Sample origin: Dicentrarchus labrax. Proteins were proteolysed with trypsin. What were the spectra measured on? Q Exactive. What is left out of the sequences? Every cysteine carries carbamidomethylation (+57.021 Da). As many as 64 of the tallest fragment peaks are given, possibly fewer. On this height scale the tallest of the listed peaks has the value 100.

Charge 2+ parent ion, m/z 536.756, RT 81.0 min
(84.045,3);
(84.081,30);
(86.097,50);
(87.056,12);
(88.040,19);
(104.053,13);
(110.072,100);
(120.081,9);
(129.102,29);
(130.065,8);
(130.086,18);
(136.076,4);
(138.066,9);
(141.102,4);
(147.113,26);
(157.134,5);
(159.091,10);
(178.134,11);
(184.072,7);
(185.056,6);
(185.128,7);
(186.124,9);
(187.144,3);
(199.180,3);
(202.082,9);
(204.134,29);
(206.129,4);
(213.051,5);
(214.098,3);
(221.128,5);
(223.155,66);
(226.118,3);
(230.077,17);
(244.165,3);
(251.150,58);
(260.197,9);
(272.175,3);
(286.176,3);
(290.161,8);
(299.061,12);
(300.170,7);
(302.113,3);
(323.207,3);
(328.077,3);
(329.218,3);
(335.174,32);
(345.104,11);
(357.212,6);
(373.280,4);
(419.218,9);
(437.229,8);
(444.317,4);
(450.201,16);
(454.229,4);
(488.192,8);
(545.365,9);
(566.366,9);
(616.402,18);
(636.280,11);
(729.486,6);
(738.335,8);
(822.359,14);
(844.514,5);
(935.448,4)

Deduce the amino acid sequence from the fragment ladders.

Precursor neutral mass is 1071.497 Da (m/z 536.756, charge state 2+).

y ladder, starting at 19.018 for water plus a proton, read from the C-terminus:
y1 147.113: +128.095 = K
y2 204.134: +57.021 = G
y3 335.174: +131.040 = M
y4 450.201: +115.027 = D
y5 636.280: +186.079 = W
y6 822.359: +186.079 = W
y7 935.448: +113.089 = L/I
Mass difference, last y ion to MH+: 137.06 = H

We read the b series from the N-terminus, starting from a proton (1.007):
b2 251.150: +250.143 = a gap that fits H + L/I (order open)
b3 437.229: +186.079 = W
b5 738.335: +301.106 = a gap that fits D + W (order open)
From: last b ion; to: whole peptide (MH+ - H2O); difference: 316.16 = a stretch of undetermined residues

The matching sequence is HLWWDMGK, which has a calculated mass of 1071.496 Da. Telling L from I takes more than these masses.

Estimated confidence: secure, 99%
Assigned peaks: 147.113 is y1, 204.134 is y2, 335.174 is y3, 450.201 is y4, 636.280 is y5, 822.359 is y6, 935.448 is y7, 251.150 is b2, 437.229 is b3, 738.335 is b5, 129.102 is y1-18, 130.086 is y1-17, 186.124 is y2-18, 419.218 is b3-18, 223.155 is a2, 272.175 is internal LW-28, 300.170 is internal LW, 302.113 is internal WD, 488.192 is internal WWD, 84.081 is Imm-K-17, 86.097 is Imm-L/I, 88.040 is Imm-D, 104.053 is Imm-M, 110.072 is Imm-H, 159.091 is Imm-W
Likely co-fragmented peptide: NDDLATAILK (2+), giving 230.077 is b2, 260.197 is y2, 345.104 is b3, 373.280 is y3, 444.317 is y4, 545.365 is y5, 616.402 is y6, 729.486 is y7, 844.514 is y8